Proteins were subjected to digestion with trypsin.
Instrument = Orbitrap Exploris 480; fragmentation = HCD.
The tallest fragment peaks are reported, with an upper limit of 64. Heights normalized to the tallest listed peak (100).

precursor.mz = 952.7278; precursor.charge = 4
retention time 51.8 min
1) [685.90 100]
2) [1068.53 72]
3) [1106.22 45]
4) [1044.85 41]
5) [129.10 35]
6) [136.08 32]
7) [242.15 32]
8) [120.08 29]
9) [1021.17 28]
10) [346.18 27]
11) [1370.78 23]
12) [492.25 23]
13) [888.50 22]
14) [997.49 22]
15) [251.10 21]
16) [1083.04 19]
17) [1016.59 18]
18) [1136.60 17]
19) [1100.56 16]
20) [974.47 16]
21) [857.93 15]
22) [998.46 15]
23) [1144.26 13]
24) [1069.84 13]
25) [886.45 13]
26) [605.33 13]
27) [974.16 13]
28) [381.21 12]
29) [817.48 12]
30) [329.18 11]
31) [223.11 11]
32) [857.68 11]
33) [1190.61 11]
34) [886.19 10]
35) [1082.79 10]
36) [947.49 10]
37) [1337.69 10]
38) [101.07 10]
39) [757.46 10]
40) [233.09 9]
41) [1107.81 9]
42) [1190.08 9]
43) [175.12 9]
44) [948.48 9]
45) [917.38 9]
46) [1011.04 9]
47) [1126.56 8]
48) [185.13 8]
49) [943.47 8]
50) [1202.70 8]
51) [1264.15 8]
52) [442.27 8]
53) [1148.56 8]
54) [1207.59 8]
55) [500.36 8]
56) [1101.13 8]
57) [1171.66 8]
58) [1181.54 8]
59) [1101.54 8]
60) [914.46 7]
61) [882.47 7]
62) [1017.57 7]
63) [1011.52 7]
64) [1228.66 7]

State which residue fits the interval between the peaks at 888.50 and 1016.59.
Peak-to-peak difference 128.09; matches lysine (K), residue mass 128.09.

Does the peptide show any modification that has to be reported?
No modification to report.

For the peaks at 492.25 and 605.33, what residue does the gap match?
The residue matching the gap of 113.08 is leucine or isoleucine (L/I), residue mass 113.08.

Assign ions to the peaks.
y1 = 175.12 | y4 = 500.36 | y6 = 757.46 | y7 = 888.50 | y8 = 1016.59 | y10 = 1202.70 | y12 = 1370.78 | y12^2 = 685.90 | y15^2 = 882.47 | y17^2 = 1011.04 | y18^2 = 1068.53 | y25^3 = 997.49 | y26^3 = 1021.17 | y27^3 = 1044.85 | y29^3 = 1106.22 | b2 = 251.10 | b4 = 492.25 | b5 = 605.33 | b2-H2O = 233.09 | b3-H2O = 346.18 | a2 = 223.11 | prec-NH3^4 = 948.48 | int. LA = 185.13 | int. LQ = 242.15 | int. SLQ = 329.18 | int. SLQL = 442.27 | imm Q = 101.07 | imm F = 120.08 | imm Y = 136.08

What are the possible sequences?
YSLQLAAAAMDFFKDDKEMFDPASVKMQEIIVR
Confidence: almost certain, 99%

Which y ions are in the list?
y1, y4, y6, y7, y8, y10, y12, y15, y17, y18, y25, y26, y27 and y29.

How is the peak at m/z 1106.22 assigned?
The ion at m/z 1106.22 is y29^3, corresponding to the last 29 residues (LAAAAMDFFKDDKEMFDPASVKMQEIIVR), charge 3+.

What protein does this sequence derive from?
Tetratricopeptide TPR_2 repeat protein (Amuc_0544, B2UP12), residues 668 to 700.